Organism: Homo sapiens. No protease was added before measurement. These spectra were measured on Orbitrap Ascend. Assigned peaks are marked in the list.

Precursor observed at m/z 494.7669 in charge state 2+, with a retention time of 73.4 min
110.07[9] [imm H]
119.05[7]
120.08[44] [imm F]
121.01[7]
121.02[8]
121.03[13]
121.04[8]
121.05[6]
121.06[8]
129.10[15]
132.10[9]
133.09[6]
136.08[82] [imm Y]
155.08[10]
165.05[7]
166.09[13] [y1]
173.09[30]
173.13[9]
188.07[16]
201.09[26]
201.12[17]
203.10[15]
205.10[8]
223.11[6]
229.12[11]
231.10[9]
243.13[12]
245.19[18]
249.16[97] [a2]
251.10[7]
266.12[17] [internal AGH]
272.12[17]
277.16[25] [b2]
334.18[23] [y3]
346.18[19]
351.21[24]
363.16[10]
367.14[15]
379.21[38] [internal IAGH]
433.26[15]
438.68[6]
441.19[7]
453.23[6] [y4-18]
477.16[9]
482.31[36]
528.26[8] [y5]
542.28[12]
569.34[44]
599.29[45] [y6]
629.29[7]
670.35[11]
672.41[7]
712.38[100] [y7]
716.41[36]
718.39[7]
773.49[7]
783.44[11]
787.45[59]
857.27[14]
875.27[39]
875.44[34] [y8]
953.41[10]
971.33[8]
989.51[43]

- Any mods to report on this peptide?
  No, there is none to report.

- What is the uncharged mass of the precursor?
  987.519 Da, found by subtracting 1.00728 from the m/z and multiplying the difference by 2.

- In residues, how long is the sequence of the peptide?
  9 residues long.

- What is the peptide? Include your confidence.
  IYIAGHPAF - secure

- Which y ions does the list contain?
  y1, y3, y5, y6, y7 and y8.

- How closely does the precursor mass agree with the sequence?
  Error in ppm: +1.5 (calculated m/z 494.7662).